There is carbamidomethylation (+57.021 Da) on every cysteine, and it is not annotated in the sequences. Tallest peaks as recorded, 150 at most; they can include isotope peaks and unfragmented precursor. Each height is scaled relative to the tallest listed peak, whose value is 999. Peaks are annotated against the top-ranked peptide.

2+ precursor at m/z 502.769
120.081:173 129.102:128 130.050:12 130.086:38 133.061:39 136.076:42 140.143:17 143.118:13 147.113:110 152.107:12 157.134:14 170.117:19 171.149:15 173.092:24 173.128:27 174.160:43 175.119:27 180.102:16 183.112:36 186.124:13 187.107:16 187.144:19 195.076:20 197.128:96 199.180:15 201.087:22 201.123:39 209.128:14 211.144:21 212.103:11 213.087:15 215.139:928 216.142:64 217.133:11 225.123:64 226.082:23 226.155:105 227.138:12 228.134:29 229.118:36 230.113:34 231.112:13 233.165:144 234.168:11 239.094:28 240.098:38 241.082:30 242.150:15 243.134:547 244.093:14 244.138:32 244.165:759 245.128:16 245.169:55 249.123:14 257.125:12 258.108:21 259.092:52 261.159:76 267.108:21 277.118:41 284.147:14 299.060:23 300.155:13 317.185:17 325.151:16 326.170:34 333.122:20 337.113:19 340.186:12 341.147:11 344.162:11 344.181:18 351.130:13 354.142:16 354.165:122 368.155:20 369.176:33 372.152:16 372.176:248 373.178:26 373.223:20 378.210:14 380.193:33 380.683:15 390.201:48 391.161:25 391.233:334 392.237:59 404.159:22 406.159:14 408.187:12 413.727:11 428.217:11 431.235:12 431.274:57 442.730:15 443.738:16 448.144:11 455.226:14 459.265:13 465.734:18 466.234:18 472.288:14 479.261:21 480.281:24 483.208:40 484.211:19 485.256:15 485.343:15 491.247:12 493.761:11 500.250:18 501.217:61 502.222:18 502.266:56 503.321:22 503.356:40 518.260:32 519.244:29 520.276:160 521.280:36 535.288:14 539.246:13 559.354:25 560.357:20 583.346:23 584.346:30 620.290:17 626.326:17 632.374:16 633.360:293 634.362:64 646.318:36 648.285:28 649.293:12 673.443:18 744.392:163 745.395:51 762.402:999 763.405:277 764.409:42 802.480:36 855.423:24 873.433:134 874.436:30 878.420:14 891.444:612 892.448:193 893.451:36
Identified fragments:
y1: 147.113
y2: 244.165
y3: 391.233
y4: 520.276
y5: 633.360
y5²⁺: 317.185
y6: 762.402
y7: 891.444
b2: 243.134
b3: 372.176
b4: 485.256
y1-H2O: 129.102
y1-NH3: 130.086
y2-H2O: 226.155
y2-NH3: 227.138
y3-H2O: 373.223
y4-H2O: 502.266
y6-H2O: 744.392
y7-H2O: 873.433
b2-H2O: 225.123
b3-H2O: 354.165
a2: 215.139
a3: 344.181
p-H2O²⁺: 493.761
internal FP-CO: 217.133
internal EE-H2O: 241.082
internal FP: 245.128
internal EF-CO: 249.123
internal EE: 259.092
internal EF: 277.118
internal LEF: 390.201
internal EELE: 501.217
internal ELEF: 519.244
immonium F: 120.081
a2 13C: 216.142
b2 13C: 244.138
y2 13C: 245.169
b3 13C: 373.178
y3 13C: 392.237
internal EELE 13C: 502.222
y4 13C: 521.280
y5 13C: 634.362
y6-H2O 13C: 745.395
y6 13C: 763.405
y6 13C2: 764.409
y7-H2O 13C: 874.436
y7 13C: 892.448
y7 13C2: 893.451
Plausible peptides:
  LEELEFPK, probability 0.99
Mods: none
Calculated mass: 1003.5226 Da
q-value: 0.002
Organism: Candida parapsilosis
Neutral mass: 1003.523 Da
Specificity: one end was not made by the enzyme

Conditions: Organism(s): Lodderomyces parapsilosis CDC317. Sample details: strain: CDC 317 (ATCC MYA-4646); material: biofilm-derived extracellular vesicles; medium: RPMI 1640; time: 48 h biofilm; setting: biofilm in roller bottles, 37 °C. Digestion of the proteins employed trypsin. The instrument was Q Exactive.